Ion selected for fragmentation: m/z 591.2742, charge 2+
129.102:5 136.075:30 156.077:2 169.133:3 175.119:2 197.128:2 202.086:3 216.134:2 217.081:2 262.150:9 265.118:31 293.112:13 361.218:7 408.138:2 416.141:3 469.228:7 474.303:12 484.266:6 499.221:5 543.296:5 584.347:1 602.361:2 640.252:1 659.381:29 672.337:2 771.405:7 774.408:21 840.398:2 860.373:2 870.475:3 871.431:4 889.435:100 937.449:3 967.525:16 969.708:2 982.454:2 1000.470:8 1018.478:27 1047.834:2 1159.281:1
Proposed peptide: YEDDGQLVSR, 0.99
Explained intensity: 78%; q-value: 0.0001; Protein's organism: Staphylococcus aureus; Stretches of unproven order: none
Peak identities: [(136.08, "imm(Y)"), (175.12, "y1"), (262.15, "y2"), (265.12, "a2"), (293.11, "b2"), (361.22, "y3"), (408.14, "b3"), (416.14, "int DDGQ"), (474.30, "y4"), (584.35, "y5-H2O"), (602.36, "y5"), (659.38, "y6"), (774.41, "y7"), (871.43, "y8-H2O"), (889.44, "y8"), (1000.47, "y9-H2O"), (1018.48, "y9")]

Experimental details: The sample is from Staphylococcus aureus. The study asks how host-mediated stress (acidic pH, neutrophils, murine abscesses) and antibiotic treatment promote antibiotic-tolerant persisters in Staphylococcus aureus. Proteomics of insoluble protein fractions was used to link protein aggregation with dormancy and regrowth. Sample conditions: extract: insoluble protein fraction, trypsin digest. Cleavage enzyme: trypsin. Recorded on Q Exactive.